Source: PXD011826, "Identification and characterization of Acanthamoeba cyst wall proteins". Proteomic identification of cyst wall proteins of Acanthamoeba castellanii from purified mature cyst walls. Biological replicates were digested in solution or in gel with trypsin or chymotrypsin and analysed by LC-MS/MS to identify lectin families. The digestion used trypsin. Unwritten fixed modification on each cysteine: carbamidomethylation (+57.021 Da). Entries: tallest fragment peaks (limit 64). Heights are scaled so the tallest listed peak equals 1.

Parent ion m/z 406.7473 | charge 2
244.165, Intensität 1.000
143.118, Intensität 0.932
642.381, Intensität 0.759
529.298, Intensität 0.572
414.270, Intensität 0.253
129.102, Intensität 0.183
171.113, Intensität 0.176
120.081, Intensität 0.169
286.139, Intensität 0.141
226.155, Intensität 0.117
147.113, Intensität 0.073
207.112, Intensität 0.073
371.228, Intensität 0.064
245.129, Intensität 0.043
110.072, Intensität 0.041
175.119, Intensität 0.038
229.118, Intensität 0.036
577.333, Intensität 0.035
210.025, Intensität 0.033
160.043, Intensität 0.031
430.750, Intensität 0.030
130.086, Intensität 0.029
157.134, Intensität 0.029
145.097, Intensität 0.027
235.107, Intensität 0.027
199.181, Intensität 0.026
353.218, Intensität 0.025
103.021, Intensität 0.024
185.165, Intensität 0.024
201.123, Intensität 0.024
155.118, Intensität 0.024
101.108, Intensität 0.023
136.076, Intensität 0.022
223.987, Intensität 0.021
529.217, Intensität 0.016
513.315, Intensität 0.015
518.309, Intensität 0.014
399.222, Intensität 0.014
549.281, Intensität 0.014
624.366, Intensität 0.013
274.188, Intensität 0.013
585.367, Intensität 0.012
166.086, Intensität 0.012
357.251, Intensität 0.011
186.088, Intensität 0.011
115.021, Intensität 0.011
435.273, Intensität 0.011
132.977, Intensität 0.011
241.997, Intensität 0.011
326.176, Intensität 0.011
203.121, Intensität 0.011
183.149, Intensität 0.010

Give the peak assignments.
147.113 -> y(1); 244.165 -> y(2); 357.251 -> y(3); 414.270 -> y(4); 529.298 -> y(5); 642.381 -> y(6); 171.113 -> b(2); 399.222 -> b(4); 129.102 -> y(1)-H2O; 130.086 -> y(1)-NH3; 226.155 -> y(2)-H2O; 624.366 -> y(6)-H2O; 143.118 -> a(2); 371.228 -> a(4); 201.123 -> int(ID-CO); 229.118 -> int(ID); 286.139 -> int(IDG); 101.108 -> Imm-K

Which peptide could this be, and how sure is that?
{"GIIDGLPK": 0.99}

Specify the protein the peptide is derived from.
Mitochondrial phosphate transporter, putative (ACA1_173800, L8HHN8), residues 158 to 165.

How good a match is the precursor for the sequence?
-0.4 ppm, based on a calculated m/z of 406.7475.

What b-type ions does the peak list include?
b2 and b4.